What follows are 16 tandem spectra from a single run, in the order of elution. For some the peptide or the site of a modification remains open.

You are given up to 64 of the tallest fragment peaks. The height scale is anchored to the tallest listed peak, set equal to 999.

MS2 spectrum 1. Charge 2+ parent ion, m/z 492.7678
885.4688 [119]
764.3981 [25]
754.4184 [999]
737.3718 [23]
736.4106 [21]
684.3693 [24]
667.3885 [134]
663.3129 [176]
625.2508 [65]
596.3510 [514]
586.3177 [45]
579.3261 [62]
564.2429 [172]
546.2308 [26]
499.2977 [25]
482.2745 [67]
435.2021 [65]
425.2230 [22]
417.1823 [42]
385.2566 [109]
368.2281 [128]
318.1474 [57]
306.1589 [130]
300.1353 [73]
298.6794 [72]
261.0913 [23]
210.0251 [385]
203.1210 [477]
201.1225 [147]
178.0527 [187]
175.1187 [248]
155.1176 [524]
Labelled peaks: 175.12: y1, 203.12: a2, 298.68: y5 2+, 300.14: b3-H2O, 318.15: b3, 368.23: y3-NH3, 385.26: y3, 482.27: y4-NH3, 499.30: y4, 579.33: y5-NH3, 596.35: y5, 667.39: y6, 736.41: y7-H2O, 754.42: y7, 885.47: y8
Interpretation: VMSAPNPLR [0.99]

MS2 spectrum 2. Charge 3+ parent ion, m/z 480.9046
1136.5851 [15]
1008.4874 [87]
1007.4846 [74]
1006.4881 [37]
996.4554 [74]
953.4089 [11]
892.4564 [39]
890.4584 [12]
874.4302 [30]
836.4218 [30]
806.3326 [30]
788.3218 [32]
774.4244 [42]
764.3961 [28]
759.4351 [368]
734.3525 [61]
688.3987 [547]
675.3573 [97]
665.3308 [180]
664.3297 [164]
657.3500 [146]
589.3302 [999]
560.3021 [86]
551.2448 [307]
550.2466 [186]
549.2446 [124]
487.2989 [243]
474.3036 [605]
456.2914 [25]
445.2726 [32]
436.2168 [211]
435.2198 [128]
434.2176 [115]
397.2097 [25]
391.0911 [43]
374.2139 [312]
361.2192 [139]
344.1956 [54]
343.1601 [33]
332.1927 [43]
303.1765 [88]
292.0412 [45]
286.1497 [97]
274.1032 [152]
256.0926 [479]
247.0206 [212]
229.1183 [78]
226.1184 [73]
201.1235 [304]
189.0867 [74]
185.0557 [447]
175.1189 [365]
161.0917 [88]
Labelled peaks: 175.12: y1, 201.12: a2, 229.12: b2, 286.15: y2-NH3, 303.18: y2, 374.21: y3, 487.30: y4, 788.32: b7-H2O, 806.33: b7, 836.42: y7, 953.41: b8, 996.46: y8
Interpretation: DLSKC(cam)DSFIAQR selected as M+1 [0.99]

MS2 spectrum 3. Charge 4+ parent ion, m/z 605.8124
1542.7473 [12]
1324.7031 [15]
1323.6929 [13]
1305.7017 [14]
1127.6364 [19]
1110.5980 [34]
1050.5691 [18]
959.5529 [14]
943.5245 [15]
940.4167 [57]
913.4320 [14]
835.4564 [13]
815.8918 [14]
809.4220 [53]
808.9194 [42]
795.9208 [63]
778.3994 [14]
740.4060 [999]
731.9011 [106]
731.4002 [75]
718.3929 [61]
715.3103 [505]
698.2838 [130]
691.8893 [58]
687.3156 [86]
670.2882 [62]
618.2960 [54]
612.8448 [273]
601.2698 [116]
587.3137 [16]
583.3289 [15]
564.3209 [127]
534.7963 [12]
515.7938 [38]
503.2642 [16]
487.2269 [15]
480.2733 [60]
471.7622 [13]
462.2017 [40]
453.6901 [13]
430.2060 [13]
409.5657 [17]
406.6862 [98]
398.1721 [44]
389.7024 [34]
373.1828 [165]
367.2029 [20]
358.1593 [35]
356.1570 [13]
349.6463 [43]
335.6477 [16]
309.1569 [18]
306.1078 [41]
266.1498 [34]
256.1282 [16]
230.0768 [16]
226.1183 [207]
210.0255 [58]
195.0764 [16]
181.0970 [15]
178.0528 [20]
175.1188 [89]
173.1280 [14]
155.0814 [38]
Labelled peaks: 155.08: int(PG), 175.12: y1, 226.12: int(PQ), 230.08: int(N(deam)GG), 256.13: int(PGT), 266.15: int(PPA), 349.65: b7-NH3 2+, 356.16: b3-NH3, 358.16: b7 2+, 373.18: b3, 398.17: b8-NH3 2+, 406.69: b8 2+, 430.21: b4, 462.20: b9-NH3 2+, 471.76: y8-NH3 2+, 480.27: y8 2+, 487.23: b5, 515.79: y9 2+, 564.32: y10 2+, 601.27: b6, 612.84: y11 2+, 687.32: a7, 691.89: y13 2+, 698.28: b7-NH3, 715.31: b7, 731.40: y14-H2O 2+, 731.90: y14-NH3 2+, 740.41: y14 2+, 795.92: y15-NH3 2+, 940.42: b9, 959.55: y8, 1110.60: y10-NH3, 1127.64: y10
Interpretation: RTN(deam)GGNNPQPGTPPAPSSPFLRR selected as M+1 [0.90]

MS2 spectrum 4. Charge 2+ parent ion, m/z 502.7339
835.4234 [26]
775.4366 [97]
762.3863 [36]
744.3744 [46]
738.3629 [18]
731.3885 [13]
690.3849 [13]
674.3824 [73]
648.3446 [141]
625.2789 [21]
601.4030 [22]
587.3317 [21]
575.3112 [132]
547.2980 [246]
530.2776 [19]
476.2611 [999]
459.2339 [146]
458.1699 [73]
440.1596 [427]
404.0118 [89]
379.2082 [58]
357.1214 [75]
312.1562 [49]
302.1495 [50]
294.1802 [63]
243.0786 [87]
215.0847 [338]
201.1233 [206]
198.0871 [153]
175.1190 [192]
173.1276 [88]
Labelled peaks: 175.12: y1, 215.08: a2, 243.08: b2, 302.15: int(PGF), 357.12: b3, 379.21: y3, 440.16: b4-H2O, 458.17: b4, 459.23: y4-NH3, 476.26: y4, 547.30: y5, 648.34: y6, 744.37: y7-H2O, 762.39: y7
Interpretation: C(pyrocam)VNTAPGFR [0.75]

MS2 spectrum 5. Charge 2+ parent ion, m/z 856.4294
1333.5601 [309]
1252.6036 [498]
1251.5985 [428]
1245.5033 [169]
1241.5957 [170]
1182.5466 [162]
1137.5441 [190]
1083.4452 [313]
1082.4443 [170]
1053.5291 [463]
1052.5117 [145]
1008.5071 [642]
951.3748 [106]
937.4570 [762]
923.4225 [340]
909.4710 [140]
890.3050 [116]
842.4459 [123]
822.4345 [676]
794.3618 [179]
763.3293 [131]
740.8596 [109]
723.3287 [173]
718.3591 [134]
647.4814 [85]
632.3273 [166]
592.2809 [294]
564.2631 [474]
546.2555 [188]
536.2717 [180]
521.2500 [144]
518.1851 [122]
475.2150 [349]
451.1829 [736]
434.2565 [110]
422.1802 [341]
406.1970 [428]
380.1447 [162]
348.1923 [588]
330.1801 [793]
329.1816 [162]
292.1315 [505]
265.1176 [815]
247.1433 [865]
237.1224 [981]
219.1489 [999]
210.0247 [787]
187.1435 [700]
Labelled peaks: 219.15: a2, 247.14: b2, 329.18: int(TLN), 330.18: b3-H2O, 348.19: b3, 822.43: y7, 937.46: y8, 1008.51: y9, 1137.54: y10, 1251.60: y11, 1252.60: y11 13C
Interpretation: FVTLNEAN(deam)GYQEVVK [0.99]

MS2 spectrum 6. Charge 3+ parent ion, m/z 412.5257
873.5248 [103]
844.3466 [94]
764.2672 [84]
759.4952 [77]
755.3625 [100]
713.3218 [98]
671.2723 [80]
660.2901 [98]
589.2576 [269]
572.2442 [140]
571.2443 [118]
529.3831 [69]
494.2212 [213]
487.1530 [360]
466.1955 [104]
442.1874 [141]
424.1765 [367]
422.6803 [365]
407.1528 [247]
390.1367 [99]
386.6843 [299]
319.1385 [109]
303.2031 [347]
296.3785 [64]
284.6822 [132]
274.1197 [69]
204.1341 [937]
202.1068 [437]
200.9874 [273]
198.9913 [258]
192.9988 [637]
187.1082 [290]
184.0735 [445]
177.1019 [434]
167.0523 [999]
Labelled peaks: 187.11: y2-NH3, 204.13: y2, 274.12: b3-H2O, 303.20: y3, 319.14: int(FGN), 424.18: y4-H2O, 442.19: y4, 571.24: y5-H2O, 589.26: y5, 660.29: y6, 755.36: y7-H2O
Interpretation: SGFGNIAFDVGK with an aluminium ion in place of three protons (+23.958 Da); the site is not settled [0.40]

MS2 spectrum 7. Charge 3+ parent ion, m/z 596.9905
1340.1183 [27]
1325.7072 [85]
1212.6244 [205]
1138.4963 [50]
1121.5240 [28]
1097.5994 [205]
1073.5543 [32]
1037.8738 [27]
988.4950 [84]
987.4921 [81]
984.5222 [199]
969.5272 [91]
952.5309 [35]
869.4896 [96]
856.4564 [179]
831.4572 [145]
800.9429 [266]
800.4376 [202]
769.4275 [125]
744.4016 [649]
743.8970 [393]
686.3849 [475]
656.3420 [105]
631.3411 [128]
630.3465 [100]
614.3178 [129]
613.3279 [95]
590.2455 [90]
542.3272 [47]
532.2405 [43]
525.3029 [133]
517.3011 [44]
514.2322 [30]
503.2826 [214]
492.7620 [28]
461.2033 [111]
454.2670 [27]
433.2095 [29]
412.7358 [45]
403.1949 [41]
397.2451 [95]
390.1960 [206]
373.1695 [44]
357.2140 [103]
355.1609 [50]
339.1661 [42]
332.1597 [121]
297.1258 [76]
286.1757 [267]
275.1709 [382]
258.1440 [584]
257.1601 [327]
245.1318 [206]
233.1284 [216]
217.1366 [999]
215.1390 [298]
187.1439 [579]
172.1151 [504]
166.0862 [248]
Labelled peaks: -
Interpretation: unassigned

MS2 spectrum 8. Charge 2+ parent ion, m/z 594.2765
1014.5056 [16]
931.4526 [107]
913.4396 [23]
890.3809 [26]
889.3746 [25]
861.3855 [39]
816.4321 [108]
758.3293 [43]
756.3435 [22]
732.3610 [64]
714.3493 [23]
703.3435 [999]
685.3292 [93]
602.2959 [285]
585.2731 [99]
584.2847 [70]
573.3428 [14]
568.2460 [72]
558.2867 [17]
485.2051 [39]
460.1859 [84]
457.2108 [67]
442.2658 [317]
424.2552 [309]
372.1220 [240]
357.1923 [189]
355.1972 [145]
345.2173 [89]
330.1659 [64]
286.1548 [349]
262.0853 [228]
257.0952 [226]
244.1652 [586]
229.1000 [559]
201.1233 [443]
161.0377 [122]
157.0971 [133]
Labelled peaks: 229.10: a2, 244.17: y2, 257.10: b2, 262.09: int(TC(cam)), 330.17: int(DIT), 372.12: b3, 424.26: y4-H2O, 442.27: y4, 457.21: a4, 460.19: int(TC(cam)PT), 485.21: b4, 568.25: b5-H2O, 584.28: y5-H2O, 585.27: parent-H2O 2+, 602.30: y5, 685.33: y6-H2O, 703.34: y6, 816.43: y7, 913.44: y8-H2O, 931.45: y8
Interpretation: C(pyrocam)IDITC(cam)PTPK [0.75]

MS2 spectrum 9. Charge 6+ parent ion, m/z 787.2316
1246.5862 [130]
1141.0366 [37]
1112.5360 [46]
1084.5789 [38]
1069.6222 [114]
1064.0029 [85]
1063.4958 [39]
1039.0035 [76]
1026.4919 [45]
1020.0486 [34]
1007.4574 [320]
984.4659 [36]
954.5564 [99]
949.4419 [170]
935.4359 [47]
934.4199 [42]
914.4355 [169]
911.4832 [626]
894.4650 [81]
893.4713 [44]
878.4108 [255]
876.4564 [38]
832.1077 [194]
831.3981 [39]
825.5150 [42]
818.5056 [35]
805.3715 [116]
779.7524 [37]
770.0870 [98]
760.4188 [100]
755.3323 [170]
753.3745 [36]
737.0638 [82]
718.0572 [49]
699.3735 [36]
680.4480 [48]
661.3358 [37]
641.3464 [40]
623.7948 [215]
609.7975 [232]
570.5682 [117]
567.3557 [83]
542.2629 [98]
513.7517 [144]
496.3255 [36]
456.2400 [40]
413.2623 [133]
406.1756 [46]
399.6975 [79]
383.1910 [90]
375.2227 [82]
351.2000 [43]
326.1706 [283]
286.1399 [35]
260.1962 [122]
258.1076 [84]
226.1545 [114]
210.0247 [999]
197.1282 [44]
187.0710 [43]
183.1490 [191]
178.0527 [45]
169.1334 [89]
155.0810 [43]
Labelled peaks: -
Interpretation: unassigned

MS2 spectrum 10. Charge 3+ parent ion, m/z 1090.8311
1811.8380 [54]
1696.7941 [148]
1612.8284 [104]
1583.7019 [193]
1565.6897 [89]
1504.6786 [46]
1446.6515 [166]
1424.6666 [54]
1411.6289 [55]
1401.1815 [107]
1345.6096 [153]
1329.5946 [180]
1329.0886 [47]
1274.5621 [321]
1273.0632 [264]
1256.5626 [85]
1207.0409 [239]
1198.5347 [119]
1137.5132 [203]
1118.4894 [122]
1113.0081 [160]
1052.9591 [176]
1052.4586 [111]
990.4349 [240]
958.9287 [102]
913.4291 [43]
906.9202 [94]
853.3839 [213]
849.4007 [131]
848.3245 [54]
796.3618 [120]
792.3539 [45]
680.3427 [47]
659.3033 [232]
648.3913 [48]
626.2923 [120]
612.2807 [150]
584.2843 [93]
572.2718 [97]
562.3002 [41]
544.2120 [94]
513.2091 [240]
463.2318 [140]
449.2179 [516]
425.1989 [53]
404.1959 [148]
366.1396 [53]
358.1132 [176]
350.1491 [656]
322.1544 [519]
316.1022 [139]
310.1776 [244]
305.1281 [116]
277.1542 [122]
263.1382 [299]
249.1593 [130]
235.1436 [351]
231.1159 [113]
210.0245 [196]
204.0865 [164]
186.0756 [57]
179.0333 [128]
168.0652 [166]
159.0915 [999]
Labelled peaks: 159.09: immonium W, 235.14: a2, 249.16: int(YL-CO), 263.14: b2, 277.15: int(YL), 310.18: y2, 322.15: int(YW-CO), 350.15: int(YW), 425.20: y3, 449.22: b3, 463.23: int(WYL), 513.21: int(YWY), 572.27: y4, 584.28: a4, 612.28: b4, 626.29: int(YWYL), 659.30: y5, 792.35: y13 2+, 796.36: y6, 853.38: y7, 913.43: b7, 990.43: y8, 1113.01: y19 2+, 1137.51: y9, 1198.53: y21-NH3 2+, 1207.04: y21 2+, 1256.56: y10-H2O, 1274.56: y10, 1329.09: y23 2+, 1329.59: y23 2+ 13C, 1345.61: y11, 1446.65: y12, 1565.69: y13-H2O, 1583.70: y13, 1696.79: y14, 1811.84: y15
Interpretation: VYWYLMGMGNEIDIHTAHFHGHSFDYK selected as M+2 [0.98]

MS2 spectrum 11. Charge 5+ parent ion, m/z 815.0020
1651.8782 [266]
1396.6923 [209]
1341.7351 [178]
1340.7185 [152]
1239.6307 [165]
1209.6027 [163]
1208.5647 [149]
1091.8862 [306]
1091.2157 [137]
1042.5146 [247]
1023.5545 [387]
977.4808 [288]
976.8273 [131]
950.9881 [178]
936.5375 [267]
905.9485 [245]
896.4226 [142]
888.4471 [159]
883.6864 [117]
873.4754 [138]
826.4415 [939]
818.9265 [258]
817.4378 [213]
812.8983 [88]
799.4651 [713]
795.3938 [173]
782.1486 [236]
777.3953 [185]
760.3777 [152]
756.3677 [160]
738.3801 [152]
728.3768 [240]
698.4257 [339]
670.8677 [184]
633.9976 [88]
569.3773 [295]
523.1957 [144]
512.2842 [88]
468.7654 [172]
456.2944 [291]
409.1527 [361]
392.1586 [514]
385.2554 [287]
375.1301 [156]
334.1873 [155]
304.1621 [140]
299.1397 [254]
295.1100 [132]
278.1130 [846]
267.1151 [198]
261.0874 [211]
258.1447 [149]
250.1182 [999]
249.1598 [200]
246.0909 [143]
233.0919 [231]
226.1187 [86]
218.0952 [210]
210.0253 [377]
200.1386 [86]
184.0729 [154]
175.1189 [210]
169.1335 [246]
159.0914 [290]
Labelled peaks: 159.09: immonium W, 175.12: y1, 218.10: int(NM-CO), 246.09: int(NM), 250.12: a2, 261.09: b2-NH3, 267.12: int(MY-CO), 278.11: b2, 295.11: int(MY), 334.19: int(PVH), 375.13: b3-NH3, 385.26: y3, 392.16: b3, 409.15: int(YNM), 456.29: y4, 468.77: y8 2+, 512.28: y9 2+, 523.20: b4, 569.38: y5, 670.87: y12 2+, 698.43: y6, 728.38: y13 2+, 777.40: y21 3+, 795.39: int(PVHWQF), 799.47: y7, 817.44: y15-H2O 2+, 826.44: y15 2+, 976.83: y25 3+, 1023.55: y9, 1091.22: y28 3+, 1340.72: y12, 1651.88: y15
Interpretation: NYNMYIFPVHWQFGQLDQHPVDGFLSHTELAPLR selected as M+1 [0.30]; or NYNMYIFPVHWQFGQ(deam)LDQHPVDGFLSHTELAPLR [0.25]; or NYNMYIFPVHWQFGQLDQ(deam)HPVDGFLSHTELAPLR [0.25]

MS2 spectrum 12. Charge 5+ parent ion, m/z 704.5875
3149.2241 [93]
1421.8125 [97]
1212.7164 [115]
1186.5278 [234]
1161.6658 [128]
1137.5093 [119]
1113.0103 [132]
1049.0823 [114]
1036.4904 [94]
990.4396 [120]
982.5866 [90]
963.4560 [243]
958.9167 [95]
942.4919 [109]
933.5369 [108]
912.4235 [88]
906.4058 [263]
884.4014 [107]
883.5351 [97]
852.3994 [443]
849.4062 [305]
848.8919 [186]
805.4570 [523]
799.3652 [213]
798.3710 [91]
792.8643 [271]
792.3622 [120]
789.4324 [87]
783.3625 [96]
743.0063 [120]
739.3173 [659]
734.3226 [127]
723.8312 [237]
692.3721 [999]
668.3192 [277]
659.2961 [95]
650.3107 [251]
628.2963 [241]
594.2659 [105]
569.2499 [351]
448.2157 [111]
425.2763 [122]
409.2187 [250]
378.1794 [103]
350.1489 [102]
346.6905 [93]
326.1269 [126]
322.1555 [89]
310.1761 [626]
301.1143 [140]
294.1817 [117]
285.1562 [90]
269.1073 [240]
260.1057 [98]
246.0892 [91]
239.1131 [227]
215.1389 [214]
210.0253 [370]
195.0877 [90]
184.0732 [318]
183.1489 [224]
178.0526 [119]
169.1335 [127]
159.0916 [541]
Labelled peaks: 159.09: immonium W, 239.11: b2, 346.69: y6 2+, 378.18: b7 2+, 409.22: b4, 425.28: int(PLTL), 569.25: b5, 650.31: b6-H2O, 668.32: b6, 692.37: y6, 805.46: y7, 884.40: b8, 1049.08: y17 2+, 1161.67: y10, 1421.81: y12
Interpretation: THGIC(cam)VSEPLTLIVWKN(deam)FFLDLKLPYSAVR selected as M+1 [0.60]; or THGIC(cam)VSEPLTLIVWKNFFLDLKLPYSAVR selected as M+2 [0.30]

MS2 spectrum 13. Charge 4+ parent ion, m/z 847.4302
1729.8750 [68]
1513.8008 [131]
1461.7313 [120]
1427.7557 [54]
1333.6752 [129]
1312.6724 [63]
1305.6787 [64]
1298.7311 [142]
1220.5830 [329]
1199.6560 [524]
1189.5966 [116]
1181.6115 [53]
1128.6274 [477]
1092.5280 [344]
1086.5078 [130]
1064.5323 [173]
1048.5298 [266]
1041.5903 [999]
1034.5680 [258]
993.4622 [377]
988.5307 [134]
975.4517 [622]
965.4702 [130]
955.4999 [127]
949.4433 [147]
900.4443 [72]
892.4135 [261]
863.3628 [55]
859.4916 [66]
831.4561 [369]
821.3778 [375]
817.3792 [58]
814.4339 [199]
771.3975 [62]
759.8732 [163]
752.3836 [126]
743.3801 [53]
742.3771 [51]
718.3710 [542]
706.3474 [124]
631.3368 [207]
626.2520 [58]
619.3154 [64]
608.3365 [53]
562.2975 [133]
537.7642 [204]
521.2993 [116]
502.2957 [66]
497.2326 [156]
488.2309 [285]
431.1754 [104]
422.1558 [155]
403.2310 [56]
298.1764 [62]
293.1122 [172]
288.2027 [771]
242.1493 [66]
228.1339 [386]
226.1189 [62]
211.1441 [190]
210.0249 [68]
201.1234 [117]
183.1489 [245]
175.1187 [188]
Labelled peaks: 175.12: y1, 183.15: int(PL-CO), 201.12: int(TV), 211.14: int(PL), 228.13: int(VQ), 242.15: int(QL), 288.20: y2, 293.11: int(YE), 298.18: int(SPL), 403.23: y3, 422.16: int(YEE), 431.18: int(SEVD), 488.23: b9-H2O 2+, 497.23: b9 2+, 502.30: y4, 521.30: y9 2+, 537.76: b10-H2O 2+, 562.30: b4, 619.32: b5, 631.34: y5, 706.35: b6, 718.37: y6, 759.87: b14 2+, 814.43: y7-NH3, 821.38: b7, 831.46: y7, 892.41: b8, 965.47: a9, 975.45: b9-H2O, 993.46: b9, 1041.59: y9, 1064.53: a10, 1092.53: b10, 1128.63: y10, 1199.66: y11, 1220.58: b11, 1298.73: y12, 1305.68: a12, 1333.68: b12, 1427.76: y13, 1461.73: b13
Interpretation: RIYEGSDATVQLQGFYEEVASPLLSEVDLR selected as M+2 [0.99]

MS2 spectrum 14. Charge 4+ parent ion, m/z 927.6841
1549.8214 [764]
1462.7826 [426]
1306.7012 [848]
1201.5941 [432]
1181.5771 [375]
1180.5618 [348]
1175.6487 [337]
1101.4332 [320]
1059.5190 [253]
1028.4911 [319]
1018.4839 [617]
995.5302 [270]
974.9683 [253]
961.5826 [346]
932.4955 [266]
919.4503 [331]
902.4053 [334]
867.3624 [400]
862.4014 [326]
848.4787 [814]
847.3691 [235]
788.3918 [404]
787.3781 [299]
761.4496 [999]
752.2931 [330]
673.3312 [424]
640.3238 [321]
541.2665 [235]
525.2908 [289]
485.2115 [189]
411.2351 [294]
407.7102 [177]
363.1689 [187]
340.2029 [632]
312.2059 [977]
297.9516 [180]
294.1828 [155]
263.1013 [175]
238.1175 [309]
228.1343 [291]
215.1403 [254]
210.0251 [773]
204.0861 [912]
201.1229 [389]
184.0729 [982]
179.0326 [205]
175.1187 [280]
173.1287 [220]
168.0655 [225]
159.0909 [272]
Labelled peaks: 752.29: b6, 761.45: y6, 848.48: y7, 932.50: y18 2+, 961.58: y8, 1101.43: b9, 1175.65: y10, 1306.70: y11, 1462.78: y13, 1549.82: y14
Interpretation: C(cam)QTQYAFDSPSAVADAMGGSLSGVMDVLSPEFIKK selected as M+1 [0.80]

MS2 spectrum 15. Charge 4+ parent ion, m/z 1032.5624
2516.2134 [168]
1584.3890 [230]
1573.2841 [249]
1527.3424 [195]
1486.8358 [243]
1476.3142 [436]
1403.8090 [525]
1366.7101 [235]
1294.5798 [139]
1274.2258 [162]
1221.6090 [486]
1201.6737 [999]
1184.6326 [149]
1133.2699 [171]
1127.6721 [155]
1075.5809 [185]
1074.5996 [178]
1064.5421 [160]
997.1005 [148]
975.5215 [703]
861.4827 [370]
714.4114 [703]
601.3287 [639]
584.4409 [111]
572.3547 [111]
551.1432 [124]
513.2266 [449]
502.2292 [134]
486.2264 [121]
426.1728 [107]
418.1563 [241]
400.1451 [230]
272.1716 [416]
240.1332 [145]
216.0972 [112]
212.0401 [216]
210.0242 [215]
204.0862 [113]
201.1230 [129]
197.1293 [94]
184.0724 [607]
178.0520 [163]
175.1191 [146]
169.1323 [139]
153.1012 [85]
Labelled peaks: 175.12: y1, 216.10: int(GAS), 400.15: b4-H2O, 418.16: b4, 513.23: b5-H2O, 572.35: y5, 601.33: y10 2+, 975.52: b28 3+, 1184.63: y10-NH3, 1201.67: y10, 1274.23: y23 2+, 1476.31: y27 2+, 1486.84: y13
Interpretation: DSNTLLSPMNTFGSLVTLYLGASKKTAIPYQQLLGLNR selected as M+2 [0.55]

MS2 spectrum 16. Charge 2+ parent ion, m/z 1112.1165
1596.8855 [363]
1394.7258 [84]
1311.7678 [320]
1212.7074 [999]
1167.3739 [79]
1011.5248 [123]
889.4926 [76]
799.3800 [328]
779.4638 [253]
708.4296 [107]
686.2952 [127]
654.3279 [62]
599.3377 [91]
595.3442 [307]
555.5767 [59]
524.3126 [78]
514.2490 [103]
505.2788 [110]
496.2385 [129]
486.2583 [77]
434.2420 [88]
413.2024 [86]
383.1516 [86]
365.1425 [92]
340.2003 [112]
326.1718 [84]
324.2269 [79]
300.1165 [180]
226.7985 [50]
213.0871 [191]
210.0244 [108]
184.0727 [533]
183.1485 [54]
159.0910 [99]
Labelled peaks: 183.15: a2, 213.09: int(PD), 300.12: int(PDS), 324.23: int(PLI), 326.17: b3, 413.20: b4, 434.24: y4, 486.26: a5, 496.24: b5-H2O, 505.28: y5, 514.25: b5, 595.34: int(PLIAEA), 799.38: b8, 1011.52: b10, 1212.71: y12, 1311.77: y13, 1596.89: y16
Interpretation: LPDSTLGDLVPLIAEALAMGVK [0.90]

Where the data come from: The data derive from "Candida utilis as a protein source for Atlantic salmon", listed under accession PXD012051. Organism of origin: Salmo salar. Atlantic salmon were fed a fishmeal control diet or diets with soybean meal and/or Candida utilis yeast to study distal intestine responses and plasma proteome changes. Plasma from four fish per diet (fishmeal, soybean meal, soybean meal plus 200 g/kg C. utilis, fishmeal plus 200 g/kg C. utilis) was sampled after 30 days of feeding and analysed by label-free proteomics. Sample details: material: blood plasma. Digestion protease: trypsin. The peptides were measured on Q Exactive.